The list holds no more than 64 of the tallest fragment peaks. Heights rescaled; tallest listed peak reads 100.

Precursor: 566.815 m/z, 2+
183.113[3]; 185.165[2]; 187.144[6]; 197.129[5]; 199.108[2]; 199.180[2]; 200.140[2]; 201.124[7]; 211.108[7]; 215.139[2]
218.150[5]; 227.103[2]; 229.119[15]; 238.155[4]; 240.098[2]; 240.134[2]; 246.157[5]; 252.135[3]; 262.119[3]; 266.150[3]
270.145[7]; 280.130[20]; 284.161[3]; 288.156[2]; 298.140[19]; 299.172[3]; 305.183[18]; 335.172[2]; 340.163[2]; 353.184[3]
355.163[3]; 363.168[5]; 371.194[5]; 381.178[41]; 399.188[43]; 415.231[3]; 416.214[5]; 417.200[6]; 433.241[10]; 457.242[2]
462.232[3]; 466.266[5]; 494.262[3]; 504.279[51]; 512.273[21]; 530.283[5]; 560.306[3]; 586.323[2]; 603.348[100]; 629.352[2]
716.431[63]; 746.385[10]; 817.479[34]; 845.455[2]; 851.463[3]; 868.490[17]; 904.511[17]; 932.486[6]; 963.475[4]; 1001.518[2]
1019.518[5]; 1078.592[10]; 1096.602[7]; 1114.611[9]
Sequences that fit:
- (fo)-ISSTIVAQSAK: 85%
Modified residues: formylation on the N-terminus
Monoisotopic mass: 1131.6136 Da
Explained intensity: 68%
Bonds covered: 8 of 10
Residues the ladder does not order: I1-S2, A10-K11
Labelled peaks: 218.150 y2, 305.183 y3, 433.241 y4, 504.279 y5, 603.348 y6, 716.431 y7, 817.479 y8, 904.511 y9, 229.119 b2, 417.200 b4, 530.283 b5, 629.352 b6, 200.140 y2-H2O, 415.231 y4-H2O, 416.214 y4-NH3, 586.323 y6-NH3, 211.108 b2-H2O, 298.140 b3-H2O, 399.188 b4-H2O, 512.273 b5-H2O, 201.124 a2, 288.156 a3, 187.144 internal TI-CO, 197.129 internal TI-H2O, 215.139 internal TI, 299.172 internal VAQ

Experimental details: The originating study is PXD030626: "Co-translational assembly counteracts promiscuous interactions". The sample was sourced from Saccharomyces cerevisiae. Experimental condition: material: affinity pull-down eluate. Enzyme: trypsin. Instrument used: Orbitrap Fusion Lumos. Multiply charged fragments may be listed at their singly charged m/z, since the data were charge-deconvoluted.